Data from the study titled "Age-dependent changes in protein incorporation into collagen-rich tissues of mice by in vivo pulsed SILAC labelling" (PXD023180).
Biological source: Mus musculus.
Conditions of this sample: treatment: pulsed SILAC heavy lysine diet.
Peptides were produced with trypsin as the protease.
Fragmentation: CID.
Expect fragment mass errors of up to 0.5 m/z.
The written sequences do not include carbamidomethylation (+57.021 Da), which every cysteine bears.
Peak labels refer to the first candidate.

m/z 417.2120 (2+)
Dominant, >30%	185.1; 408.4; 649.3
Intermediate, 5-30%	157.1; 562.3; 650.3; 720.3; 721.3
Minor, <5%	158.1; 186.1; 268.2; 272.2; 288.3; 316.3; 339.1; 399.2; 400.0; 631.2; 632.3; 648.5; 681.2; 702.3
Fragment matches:
mz,ion
268.2,y2
399.2,y3
562.3,y4
649.3,y5
720.3,y6
185.1,b2
272.2,b3
681.2,b6
631.2,y5-H2O
316.3,y5-H2O++
157.1,a2
408.4,p-H2O++
400.0,y3 13C
650.3,y5 13C
721.3,y6 13C
ID: LASYMDK(+6.02), near certain, 99%
Elemental formula: C30[13C]6H58N8O12S
Monoisotopic mass: 832.4096 Da
Intensity explained: 95%
Bond coverage: 6 of 6
From protein: Keratin, type I cytoskeletal 10 (Krt10, P02535)
Organism: Mus musculus
Order taken from the database: none